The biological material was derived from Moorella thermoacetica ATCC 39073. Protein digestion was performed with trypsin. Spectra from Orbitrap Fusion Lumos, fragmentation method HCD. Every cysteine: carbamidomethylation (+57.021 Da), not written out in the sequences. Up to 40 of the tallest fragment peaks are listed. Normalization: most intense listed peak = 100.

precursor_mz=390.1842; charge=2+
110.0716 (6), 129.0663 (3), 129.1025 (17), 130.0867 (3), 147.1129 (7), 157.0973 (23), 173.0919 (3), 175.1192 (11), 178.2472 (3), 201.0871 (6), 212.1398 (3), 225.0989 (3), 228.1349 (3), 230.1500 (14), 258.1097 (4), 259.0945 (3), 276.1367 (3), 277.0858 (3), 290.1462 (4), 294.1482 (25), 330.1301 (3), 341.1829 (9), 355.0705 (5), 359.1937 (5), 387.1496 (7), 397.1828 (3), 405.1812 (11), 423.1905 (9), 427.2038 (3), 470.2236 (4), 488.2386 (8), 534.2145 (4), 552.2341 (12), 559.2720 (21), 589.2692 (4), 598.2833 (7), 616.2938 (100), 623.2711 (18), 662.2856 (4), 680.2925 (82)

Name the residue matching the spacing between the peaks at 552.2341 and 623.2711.
The interval measures 71.0370 and matches alanine (A), residue mass 71.0371.

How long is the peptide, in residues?
Length: 7 residues.

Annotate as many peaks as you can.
[(147.1129, "y1+ +K"), (294.1482, "y2+ +M[+15.9949]"), (423.1905, "y3+ +E"), (552.2341, "y4+ +E"), (623.2711, "y5+ +A"), (680.2925, "y6+ +G"), (157.0973, "b2+ +VG"), (228.1349, "b3+ +A"), (130.0867, "y1-NH3+"), (230.1500, "y2-CH4SO+"), (276.1367, "y2-H2O+"), (359.1937, "y3-CH4SO+"), (405.1812, "y3-H2O+"), (488.2386, "y4-CH4SO+"), (559.2720, "y5-CH4SO+"), (616.2938, "y6-CH4SO+"), (662.2856, "y6-H2O+"), (129.1025, "a2+"), (129.0663, "int(GA)"), (173.0919, "int(AE-CO)"), (201.0871, "int(AE)"), (258.1097, "int(GAE)"), (259.0945, "int(EE)"), (277.0858, "int(EM[+15.9949])"), (330.1301, "int(AEE)"), (387.1496, "int(GAEE)")]

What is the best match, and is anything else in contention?
VGAEEM[+15.9949]K (confidence 99%)